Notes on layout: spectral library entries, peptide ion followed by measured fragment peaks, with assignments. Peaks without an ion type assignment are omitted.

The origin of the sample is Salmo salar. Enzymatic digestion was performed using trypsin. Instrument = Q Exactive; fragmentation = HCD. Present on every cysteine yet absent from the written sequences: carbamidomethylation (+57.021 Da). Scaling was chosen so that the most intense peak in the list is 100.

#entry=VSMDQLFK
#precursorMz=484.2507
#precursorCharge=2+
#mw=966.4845
Peak m/z	rel. int.	Ion
101.071	16	imm(Q)
104.053	27	imm(M)
120.081	37	imm(F)
129.102	50	y1-18
130.086	30	y1-17
147.113	45	y1
159.113	89	a2
187.108	53	b2
294.182	54	y2
334.107	17	internal SMD
357.178	25	internal DQL
375.135	44	internal MDQ
407.266	26	y3
462.163	18	internal SMDQ
488.218	15	internal MDQL
517.312	9	y4-18
518.299	11	y4-17
535.324	18	y4
650.352	44	y5
781.389	50	y6
850.411	8	y7-18
868.422	100	y7
Estimated probability: 0.99

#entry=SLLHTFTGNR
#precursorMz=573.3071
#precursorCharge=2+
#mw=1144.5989
Peak m/z	rel. int.	Ion
110.071	100	imm(H)
112.087	3	imm(R-17)
120.081	3	imm(F)
158.092	4	y1-17
173.128	65	a2
175.119	19	y1
201.123	46	b2
223.155	17	internal LH-28
239.113	15	internal HT
251.150	31	internal LH
272.136	3	y2-17
296.195	2	b3-18
314.206	3	b3
329.156	3	y3-17
346.182	6	y3
352.197	4	internal LHT
407.701	65	y7-18^2
416.706	45	y7^2
423.272	9	a4
430.203	2	y4-17
447.230	10	y4
451.265	8	b4
464.243	17	y8-18^2
473.248	7	y8^2
534.304	2	b5-18
552.313	4	b5
564.299	11	precursor-18^2
594.299	38	y5
677.336	7	y6-18
678.326	3	y6-17
695.346	80	y6
814.397	8	y7-18
832.405	41	y7
945.484	12	y8
Estimated probability: 0.99

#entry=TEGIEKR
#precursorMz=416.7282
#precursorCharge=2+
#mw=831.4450
Peak m/z	rel. int.	Ion
175.119	47	y1
203.103	70	a2
231.097	37	b2
288.122	10	b3
301.685	14	y5^2
303.214	23	y2
357.200	28	y6-18^2
366.204	10	y6^2
432.255	27	y3
602.365	100	y5
731.413	11	y6
Estimated probability: 0.98

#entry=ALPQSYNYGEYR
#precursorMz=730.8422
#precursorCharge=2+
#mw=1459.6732
Peak m/z	rel. int.	Ion
101.071	13	imm(Q)
136.075	23	imm(Y)
157.133	40	a2
175.119	12	y1
185.128	8	b2
198.086	8	internal QS-18
198.124	29	internal PQ-28
216.098	23	internal QS
226.118	76	internal PQ
278.114	6	internal YN
295.142	5	internal PQS-18
313.151	20	internal PQS
338.182	48	y2
467.225	6	y3
524.245	22	y4
581.248	11	y9-18^2
630.273	20	y10-17^2
638.785	46	y10^2
687.307	13	y5
784.320	5	y6-17
801.357	18	y6
964.421	24	y7
1051.447	100	y8
1162.478	12	y9-17
1179.499	15	y9
1276.547	15	y10
Estimated probability: 0.99

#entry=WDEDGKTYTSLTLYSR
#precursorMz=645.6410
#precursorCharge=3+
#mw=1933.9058
Peak m/z	rel. int.	Ion
136.076	45	imm(Y)
159.092	97	imm(W)
173.128	100	internal SL-28
175.119	16	y1
186.124	14	internal GK
187.144	17	internal LT-28
201.123	41	internal SL
215.139	9	internal LT
237.122	13	internal TY-28
245.077	5	internal DE
245.124	7	y2-17
262.151	15	y2
265.118	8	internal TY
274.119	4	a2
302.114	15	b2
425.214	40	y3
538.299	35	y4
639.345	80	y5
695.363	4	y12^2
752.425	17	y6
752.877	7	y13^2
808.398	6	y14-18^2
815.315	7	b7-17
821.448	5	y7-18
839.462	29	y7
866.409	7	y15-17^2
874.919	5	y15^2
940.508	22	y8
1103.574	10	y9
1204.615	15	y10
Estimated probability: 0.99